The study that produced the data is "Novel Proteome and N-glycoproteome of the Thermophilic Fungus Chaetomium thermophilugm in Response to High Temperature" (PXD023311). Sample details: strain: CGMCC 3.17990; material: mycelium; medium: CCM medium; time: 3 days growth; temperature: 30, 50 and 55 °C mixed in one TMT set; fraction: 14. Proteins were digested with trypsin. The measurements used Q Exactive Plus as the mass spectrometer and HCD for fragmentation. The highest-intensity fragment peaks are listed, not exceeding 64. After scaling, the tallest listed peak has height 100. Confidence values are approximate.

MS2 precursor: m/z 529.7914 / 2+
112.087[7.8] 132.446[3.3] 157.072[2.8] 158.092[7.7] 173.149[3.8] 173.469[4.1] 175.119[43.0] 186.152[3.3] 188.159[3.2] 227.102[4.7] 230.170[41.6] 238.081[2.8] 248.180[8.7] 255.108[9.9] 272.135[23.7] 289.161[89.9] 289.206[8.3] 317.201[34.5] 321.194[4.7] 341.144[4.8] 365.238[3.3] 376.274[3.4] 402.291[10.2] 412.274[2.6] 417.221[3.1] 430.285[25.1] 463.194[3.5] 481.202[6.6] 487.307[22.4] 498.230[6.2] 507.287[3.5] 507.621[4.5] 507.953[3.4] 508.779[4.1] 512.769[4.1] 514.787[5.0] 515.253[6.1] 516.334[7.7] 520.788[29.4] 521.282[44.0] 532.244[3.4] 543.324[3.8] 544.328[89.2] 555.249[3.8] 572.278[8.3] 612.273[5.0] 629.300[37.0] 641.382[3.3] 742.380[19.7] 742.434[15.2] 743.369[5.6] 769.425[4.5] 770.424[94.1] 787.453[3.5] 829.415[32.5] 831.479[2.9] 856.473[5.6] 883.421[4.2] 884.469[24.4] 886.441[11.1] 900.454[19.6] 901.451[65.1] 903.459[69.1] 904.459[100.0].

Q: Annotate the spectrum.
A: 175.119: y1, 289.161: y2, 515.253: y4, 572.278: y5, 629.300: y6, 742.380: y7, 317.201: b1, 430.285: b2, 487.307: b3, 544.328: b4, 641.382: b5, 770.424: b6, 884.469: b7, 158.092: y1-NH3, 272.135: y2-NH3, 498.230: y4-NH3, 555.249: y5-NH3, 612.273: y6-NH3, 412.274: b2-H2O, 289.206: a1, 402.291: a2, 516.334: a4, 856.473: a7, 520.788: parent-H2O++, 521.282: parent-NH3++, 227.102: internal-PE, 341.144: internal-PEN, 112.087: immonium R-NH3, 230.170: tag ion

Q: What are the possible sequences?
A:
* (+229.16)-SIGGPENR (high, 99%)

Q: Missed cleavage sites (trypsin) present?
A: No.

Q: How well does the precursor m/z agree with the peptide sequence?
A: That is an error of -3.5 ppm, since the calculated m/z is 529.7932.

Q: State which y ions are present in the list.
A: y1, y2, y4, y5, y6 and y7.